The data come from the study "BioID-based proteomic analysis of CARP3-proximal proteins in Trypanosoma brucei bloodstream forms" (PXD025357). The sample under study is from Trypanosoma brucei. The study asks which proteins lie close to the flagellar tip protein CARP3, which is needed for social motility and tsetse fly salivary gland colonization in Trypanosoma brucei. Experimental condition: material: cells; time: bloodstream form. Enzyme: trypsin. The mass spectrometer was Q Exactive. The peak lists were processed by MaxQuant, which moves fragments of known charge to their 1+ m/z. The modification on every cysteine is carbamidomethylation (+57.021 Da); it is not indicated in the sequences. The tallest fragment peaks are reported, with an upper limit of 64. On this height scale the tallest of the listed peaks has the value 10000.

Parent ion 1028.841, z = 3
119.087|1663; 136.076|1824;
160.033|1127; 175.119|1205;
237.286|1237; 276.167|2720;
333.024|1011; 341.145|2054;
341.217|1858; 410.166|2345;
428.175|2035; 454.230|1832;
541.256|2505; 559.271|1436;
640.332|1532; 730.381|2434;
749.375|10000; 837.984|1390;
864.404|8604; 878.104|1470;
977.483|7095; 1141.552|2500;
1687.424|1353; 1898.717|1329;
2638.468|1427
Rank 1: EGSATIVPDQLYLVDSGAQYLDGTTDVTR
Certainty: 60%
Neutral mass: 3083.501 Da
Fragment ions:
Imm-Y: 136.076
y1: 175.119
y2: 276.167
internal PDQ: 341.145
b5-H2O: 428.175
internal PDQL: 454.230
b6-H2O: 541.256
b6: 559.271
b7-H2O: 640.332
y7: 749.375
y8: 864.404
y9: 977.483